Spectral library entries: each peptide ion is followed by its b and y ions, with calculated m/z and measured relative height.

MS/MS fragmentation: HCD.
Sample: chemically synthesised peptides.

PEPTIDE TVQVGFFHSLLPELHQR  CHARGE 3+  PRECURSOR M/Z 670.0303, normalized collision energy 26
175.119	9	y1
201.123	46	b2
303.178	3	y2
329.182	37	b3
390.212	33	y6 2+
428.250	5	b4
440.236	5	y3
446.754	3	y7 2+
553.320	3	y4
688.875	11	y11 2+
762.410	9	y12 2+
779.409	79	b7
779.416	79	y6
790.920	77	y13 2+
840.454	79	y14 2+
892.500	13	y7
904.484	100	y15 2+
1092.616	10	y9
1229.668	11	b11
1229.675	11	y10

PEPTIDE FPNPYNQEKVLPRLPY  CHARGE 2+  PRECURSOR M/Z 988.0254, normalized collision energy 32
182.081	1	y1
245.128	25	b2
279.134	21	y2
359.171	26	b3
392.218	4	y3
456.224	3	b4
548.319	7	y4
619.287	7	b5
645.372	100	y5
678.885	7	y11 2+
733.330	7	b6
758.456	55	y6
792.420	6	b13 2+
808.943	71	y13 2+
848.962	7	b14 2+
857.524	29	y7
861.389	4	b7
865.965	17	y14 2+
897.489	2	b15 2+
914.491	22	y15 2+
985.619	25	y8
990.432	5	b8
1114.662	19	y9
1118.526	4	b9
1217.595	8	b10
1242.720	15	y10
1330.679	9	b11
1356.763	19	y11
1519.827	6	y12
1616.880	20	y13
1730.922	8	y14

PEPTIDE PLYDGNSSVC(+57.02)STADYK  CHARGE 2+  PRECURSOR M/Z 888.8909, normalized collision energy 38
147.113	26	y1
211.144	100	b2
310.176	68	y2
374.207	18	b3
425.203	25	y3
472.213	8	y8 2+
489.234	21	b4
496.240	23	y4
597.288	20	y5
684.320	28	y6
844.351	40	y7
1030.451	15	y9
1117.483	21	y10
1288.547	15	y12
1403.574	12	y13

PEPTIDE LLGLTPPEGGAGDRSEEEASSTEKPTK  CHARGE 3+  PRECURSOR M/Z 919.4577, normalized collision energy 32
147.113	6	y1
227.175	22	b2
248.160	5	y2
284.197	39	b3
345.213	38	y3
397.281	5	b4
473.308	14	y4
498.329	9	b5
595.381	1	b6
602.351	1	y5
703.398	2	y6
789.884	3	y14 2+
877.463	2	y8
911.427	2	y17 2+
940.455	2	b19 2+
948.500	2	y9
968.448	15	y19 2+
1032.969	4	y20 2+
1077.542	2	y10
1081.496	26	y21 2+
1130.022	100	y22 2+
1180.546	24	y23 2+
1206.580	3	b24 2+
1206.585	3	y11
1237.088	2	y24 2+
1265.599	13	y25 2+
1322.141	1	y26 2+
1578.761	2	y14

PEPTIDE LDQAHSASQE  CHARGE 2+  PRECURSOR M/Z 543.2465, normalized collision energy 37
148.060	100	y1
229.118	53	b2
276.119	10	y2
326.656	9	b6 2+
357.177	12	b3
365.162	19	y7 2+
405.691	8	b8 2+
428.214	12	b4
521.220	12	y5
565.273	35	b5
652.305	44	b6
658.279	16	y6
723.342	36	b7
729.316	10	y7
810.374	27	b8
972.402	12	y9

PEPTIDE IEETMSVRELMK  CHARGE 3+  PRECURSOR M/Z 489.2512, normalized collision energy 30
147.113	100	y1
243.134	44	b2
278.153	25	y2
391.237	9	y3
431.744	4	y7 2+
497.265	17	y8 2+
547.788	46	y9 2+
612.310	68	y10 2+
676.381	13	y5
676.831	97	y11 2+
775.449	7	y6
862.482	35	y7
946.466	8	b8

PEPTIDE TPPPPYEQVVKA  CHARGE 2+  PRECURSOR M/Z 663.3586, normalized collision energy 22
199.108	20	b2
218.150	3	y2
296.160	5	b3
317.218	1	y3
393.213	1	b4
416.287	1	y4
467.256	1	y8 2+
515.782	2	y9 2+
544.345	1	y5
564.308	100	y10 2+
612.835	19	y11 2+
618.835	1	b11 2+
782.372	1	b7
933.504	2	y8
1009.499	2	b9
1030.557	9	y9
1108.567	5	b10
1127.609	36	y10

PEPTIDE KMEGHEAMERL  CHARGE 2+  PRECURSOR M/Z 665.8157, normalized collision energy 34
132.102	13	y1
260.143	22	b2
288.203	26	y2
389.185	35	b3
417.246	9	y3
443.216	27	y7 2+
446.207	12	b4
471.727	18	y8 2+
536.248	53	y9 2+
548.286	17	y4
583.266	25	b5
600.268	32	b10 2+
601.768	91	y10 2+
619.323	63	y5
712.308	20	b6
748.366	79	y6
885.425	30	y7
942.446	86	y8
1071.489	100	y9
1202.529	69	y10

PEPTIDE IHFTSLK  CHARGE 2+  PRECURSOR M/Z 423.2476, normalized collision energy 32
147.113	60	y1
251.150	53	b2
260.197	21	y2
347.229	17	y3
366.706	100	y6 2+
398.219	12	b3
448.277	21	y4
499.266	2	b4
586.298	10	b5
595.345	56	y5
699.382	1	b6
732.404	11	y6

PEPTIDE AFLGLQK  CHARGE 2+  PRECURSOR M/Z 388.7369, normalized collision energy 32
147.113	25	y1
219.113	55	b2
275.171	37	y2
279.684	2	y5 2+
332.197	1	b3
353.218	6	y6 2+
388.255	18	y3
389.218	1	b4
445.277	97	y4
558.361	100	y5
705.429	11	y6